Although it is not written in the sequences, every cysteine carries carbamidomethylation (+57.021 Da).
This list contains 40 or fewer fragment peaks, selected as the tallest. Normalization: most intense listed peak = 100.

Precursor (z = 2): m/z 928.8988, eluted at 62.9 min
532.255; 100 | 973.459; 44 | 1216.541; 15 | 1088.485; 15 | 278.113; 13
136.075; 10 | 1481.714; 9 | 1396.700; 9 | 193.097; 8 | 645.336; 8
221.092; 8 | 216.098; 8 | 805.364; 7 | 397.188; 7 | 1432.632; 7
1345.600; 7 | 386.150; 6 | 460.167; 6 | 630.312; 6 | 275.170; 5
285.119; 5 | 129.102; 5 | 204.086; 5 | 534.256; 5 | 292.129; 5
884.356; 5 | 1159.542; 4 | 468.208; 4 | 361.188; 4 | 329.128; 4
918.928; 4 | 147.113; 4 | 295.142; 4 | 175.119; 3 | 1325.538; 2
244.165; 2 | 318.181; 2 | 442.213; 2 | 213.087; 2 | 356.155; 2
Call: GYGFSEGADPACIPCQK [very strong]
Molecular formula: C79H117N21O27S2
Monoisotopic mass: 1855.7869 Da
Intensity explained: 75%
Protein match: High cysteine membrane protein Group 5 (GL50803_0016716, A8BE83)
Residues: 518-534
Taxon: Giardia intestinalis
Neutral mass: 1855.783 Da
Residues whose order the peaks leave open: G1-Y2, G7-A8, P10-A11, P14-C15
Identified fragments: {"147.113": "y1 +K", "275.170": "y2 +Q", "532.255": "y4 +PC", "645.336": "y5 +I", "805.364": "y6 +C", "973.459": "y8 +PA", "1088.485": "y9 +D", "1216.541": "y11 +GA", "1345.600": "y12 +E", "1432.632": "y13 +S", "221.092": "b2 +GY", "278.113": "b3 +G", "1325.538": "b13", "129.102": "y1-H2O", "193.097": "a2", "213.087": "internal DP", "292.129": "internal GFS", "329.128": "internal PAC", "386.150": "internal PCQ", "442.213": "internal PACI", "136.075": "Y immonium"}

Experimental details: The sample under study is from Giardia lamblia ATCC 50803. Proteins were subjected to digestion with trypsin. Peptides were fragmented with HCD and the spectra were recorded on Q Exactive Plus.